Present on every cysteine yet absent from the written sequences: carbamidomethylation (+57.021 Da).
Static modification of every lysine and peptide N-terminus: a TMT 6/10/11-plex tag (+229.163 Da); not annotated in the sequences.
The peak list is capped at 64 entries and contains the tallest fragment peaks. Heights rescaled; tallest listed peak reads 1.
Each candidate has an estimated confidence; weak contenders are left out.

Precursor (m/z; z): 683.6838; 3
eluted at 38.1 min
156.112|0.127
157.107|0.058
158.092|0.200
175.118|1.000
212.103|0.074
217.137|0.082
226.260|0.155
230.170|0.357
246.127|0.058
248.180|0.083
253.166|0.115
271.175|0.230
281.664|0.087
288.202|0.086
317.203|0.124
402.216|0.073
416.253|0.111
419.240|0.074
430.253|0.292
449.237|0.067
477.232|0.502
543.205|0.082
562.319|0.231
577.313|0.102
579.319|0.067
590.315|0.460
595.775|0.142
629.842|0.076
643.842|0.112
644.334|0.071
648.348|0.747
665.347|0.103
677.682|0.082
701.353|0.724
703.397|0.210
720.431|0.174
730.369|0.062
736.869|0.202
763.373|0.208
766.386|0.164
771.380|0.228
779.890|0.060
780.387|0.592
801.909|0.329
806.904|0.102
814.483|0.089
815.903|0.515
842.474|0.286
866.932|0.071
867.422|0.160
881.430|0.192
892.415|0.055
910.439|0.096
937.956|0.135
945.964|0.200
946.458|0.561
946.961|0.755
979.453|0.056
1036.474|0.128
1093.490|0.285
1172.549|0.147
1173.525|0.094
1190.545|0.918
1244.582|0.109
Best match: SCILRPGGSEDASAMLR
Match confidence: near certain
PTMs: only the fixed ones | Elemental formula: C81[13C]4H146N25[15N]O28S2 | Calculated mass: 2048.0346 Da | Error: -2.4 ppm | Explained intensity: 72% | Backbone bonds with an ion: 16 of 16 | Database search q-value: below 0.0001 | Species: Homo sapiens
Annotation:
156.112|0.127 ?
157.107|0.058 y1-H2O
158.092|0.200 y1-NH3
175.118|1.000 y1
212.103|0.074 int(PGG)
217.137|0.082 ?
226.260|0.155 ?
230.170|0.357 tag ion
246.127|0.058 ?
248.180|0.083 ?
253.166|0.115 ?
271.175|0.230 y2-NH3
281.664|0.087 ?
288.202|0.086 y2
317.203|0.124 b1
402.216|0.073 y3-NH3
416.253|0.111 ?
419.240|0.074 y3
430.253|0.292 b5 2+
449.237|0.067 a2
477.232|0.502 b2
543.205|0.082 int(PGGSED)
562.319|0.231 a3
577.313|0.102 y5
579.319|0.067 b9 2+
590.315|0.460 b3
595.775|0.142 y12 2+
629.842|0.076 ?
643.842|0.112 b10 2+
644.334|0.071 ?
648.348|0.747 y6
665.347|0.103 ?
677.682|0.082 prec-H2O 3+
701.353|0.724 b11 2+
703.397|0.210 b4
720.431|0.174 ?
730.369|0.062 y14 2+
736.869|0.202 b12 2+
763.373|0.208 y7
766.386|0.164 ?
771.380|0.228 b13-H2O 2+
779.890|0.060 ?
780.387|0.592 b13 2+
801.909|0.329 ?
806.904|0.102 b14-H2O 2+
814.483|0.089 ?
815.903|0.515 b14 2+
842.474|0.286 b5-NH3
866.932|0.071 y16 2+
867.422|0.160 ?
881.430|0.192 b15 2+
892.415|0.055 y8
910.439|0.096 ?
937.956|0.135 b16 2+
945.964|0.200 ?
946.458|0.561 ?
946.961|0.755 ?
979.453|0.056 y9
1036.474|0.128 y10
1093.490|0.285 y11
1172.549|0.147 ?
1173.525|0.094 y12-NH3
1190.545|0.918 y12
1244.582|0.109 ?

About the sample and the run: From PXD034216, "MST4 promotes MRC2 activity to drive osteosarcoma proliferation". Species of origin: Homo sapiens. Conditions of this sample: strain: SaOS-2; material: osteosarcoma cells; tmt mix: MST4 overexpression and empty vector control, three replicates each. Proteins were digested with trypsin. Fragment spectra were generated by HCD and measured on Orbitrap Fusion.